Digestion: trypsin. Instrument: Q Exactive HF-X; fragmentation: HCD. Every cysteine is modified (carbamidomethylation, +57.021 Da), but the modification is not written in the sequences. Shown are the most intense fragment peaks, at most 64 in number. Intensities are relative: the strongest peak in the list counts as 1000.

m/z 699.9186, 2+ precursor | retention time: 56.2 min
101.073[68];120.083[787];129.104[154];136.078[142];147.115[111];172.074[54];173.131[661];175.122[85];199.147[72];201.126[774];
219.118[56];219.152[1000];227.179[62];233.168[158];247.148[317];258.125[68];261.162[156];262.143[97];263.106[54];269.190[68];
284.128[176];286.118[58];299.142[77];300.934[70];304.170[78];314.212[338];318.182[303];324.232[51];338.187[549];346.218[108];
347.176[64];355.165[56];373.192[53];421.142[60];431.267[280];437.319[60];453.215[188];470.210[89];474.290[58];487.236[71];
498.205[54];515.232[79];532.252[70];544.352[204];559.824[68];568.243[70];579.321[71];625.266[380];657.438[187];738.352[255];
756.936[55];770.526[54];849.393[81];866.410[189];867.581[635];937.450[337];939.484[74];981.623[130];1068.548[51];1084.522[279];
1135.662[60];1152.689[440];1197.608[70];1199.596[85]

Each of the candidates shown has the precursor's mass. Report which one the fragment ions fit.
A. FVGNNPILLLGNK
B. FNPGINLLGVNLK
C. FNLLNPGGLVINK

FVGNNPILLLGNK, labeled A. Matching b and y ions: 11 for A, 1 for B and 1 for C.

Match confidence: 0.99
Identified fragments:
mz,ion
120.083,imm. F
129.104,y1-H2O
147.115,y1
172.074,internal GN
219.152,a2
227.179,internal IL
247.148,b2
261.162,y2
286.118,internal GNN
304.170,b3
318.182,y3
324.232,internal PIL
431.267,y4
437.319,internal PILL
515.232,b5-NH3
544.352,y5
657.438,y6
770.526,y7
867.581,y8
981.623,y9
1135.662,y11-NH3
1152.689,y11